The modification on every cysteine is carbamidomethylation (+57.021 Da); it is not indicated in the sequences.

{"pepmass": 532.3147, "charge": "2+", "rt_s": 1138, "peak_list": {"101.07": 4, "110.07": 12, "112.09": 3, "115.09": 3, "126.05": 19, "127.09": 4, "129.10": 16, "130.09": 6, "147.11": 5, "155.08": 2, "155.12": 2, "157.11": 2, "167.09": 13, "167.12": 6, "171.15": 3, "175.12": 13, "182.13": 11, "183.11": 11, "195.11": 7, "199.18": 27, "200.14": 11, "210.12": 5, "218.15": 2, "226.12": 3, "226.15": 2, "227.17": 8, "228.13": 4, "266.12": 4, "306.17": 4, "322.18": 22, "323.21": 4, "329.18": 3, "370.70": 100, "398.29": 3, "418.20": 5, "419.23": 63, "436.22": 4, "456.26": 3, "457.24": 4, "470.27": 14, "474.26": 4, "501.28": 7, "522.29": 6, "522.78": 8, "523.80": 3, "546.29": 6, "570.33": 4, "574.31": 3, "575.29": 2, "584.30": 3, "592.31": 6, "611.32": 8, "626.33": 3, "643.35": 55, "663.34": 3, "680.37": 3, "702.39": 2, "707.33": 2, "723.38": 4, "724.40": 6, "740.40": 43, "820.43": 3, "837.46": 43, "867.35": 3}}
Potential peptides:
1. LLPPPKNER | almost certain, 99%
Precursor mass error: -3.5 ppm | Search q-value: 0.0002 | Protein match: Protein LEG1 homolog (LEG1, Q6P5S2) | Protein positions: 158-166 | Order not fixed by the main ion series: N7-E8
Peak labels: y6++ 370.70 | y7++ 419.23 | y5 643.35 | y7 837.46 | y6 740.40 | a2 199.18 | y5++ 322.18 | y1 175.12 | b2 227.17 | int(PP) 195.11 | y4 546.29 | int(PP-CO) 167.12 | y3 418.20 | int(PPK) 323.21 | y6-NH3 723.38 | y7-NH3 820.43 | imm(R-NH3) 112.09 | y5-NH3 626.33 | precursor-NH3++ 523.80 | int(PPPKNE) 663.34 | int(PK) 226.15 | y1-H2O 157.11

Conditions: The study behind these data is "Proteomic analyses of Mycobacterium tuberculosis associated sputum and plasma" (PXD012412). Species in the dataset: Mycobacterium tuberculosis and Homo sapiens. Sample conditions: extract: FASP tryptic digest. Cleavage enzyme: trypsin. Acquisition: HCD on Q Exactive.